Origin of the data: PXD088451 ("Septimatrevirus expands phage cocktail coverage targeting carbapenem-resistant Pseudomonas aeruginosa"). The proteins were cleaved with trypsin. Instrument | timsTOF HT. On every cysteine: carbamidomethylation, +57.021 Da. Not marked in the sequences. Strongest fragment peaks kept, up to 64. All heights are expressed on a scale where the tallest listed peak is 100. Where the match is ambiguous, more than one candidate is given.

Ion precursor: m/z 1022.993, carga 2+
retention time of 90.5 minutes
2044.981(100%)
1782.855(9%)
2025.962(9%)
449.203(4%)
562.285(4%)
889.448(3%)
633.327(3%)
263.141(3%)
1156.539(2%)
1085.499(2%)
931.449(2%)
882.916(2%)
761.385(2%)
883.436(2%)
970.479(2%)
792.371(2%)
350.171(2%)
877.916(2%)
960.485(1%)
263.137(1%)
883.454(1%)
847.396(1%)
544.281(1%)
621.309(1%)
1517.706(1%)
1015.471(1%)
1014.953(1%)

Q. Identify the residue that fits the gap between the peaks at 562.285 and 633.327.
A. A gap of 71.042 fits alanine (A), residue mass 71.037.

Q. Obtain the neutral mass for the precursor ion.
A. Using (m/z − 1.00728) × 2, the mass is 2043.971 Da.

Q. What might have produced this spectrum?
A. LGYDIAQQADSPWHLSPF (0.99)

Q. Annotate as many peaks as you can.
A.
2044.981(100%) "prec+"
1782.855(9%) "b(16)+"
2025.962(9%) "none"
449.203(4%) "b(4)+"
562.285(4%) "b(5)+"
889.448(3%) "b(8)+"
633.327(3%) "b(6)+"
263.141(3%) "none"
1156.539(2%) "y(10)+"
1085.499(2%) "y(9)+"
931.449(2%) "b(17)-H2O++"
882.916(2%) "b(16)-H2O++"
761.385(2%) "b(7)+"
883.436(2%) "none"
970.479(2%) "y(8)+"
792.371(2%) "none"
350.171(2%) "y(3)+"
877.916(2%) "none"
960.485(1%) "b(9)+"
263.137(1%) "y(2)+"
883.454(1%) "y(7)+"
847.396(1%) "y(15)-H2O++"
544.281(1%) "b(5)-H2O+"
621.309(1%) "none"
1517.706(1%) "none"
1015.471(1%) "none"
1014.953(1%) "none"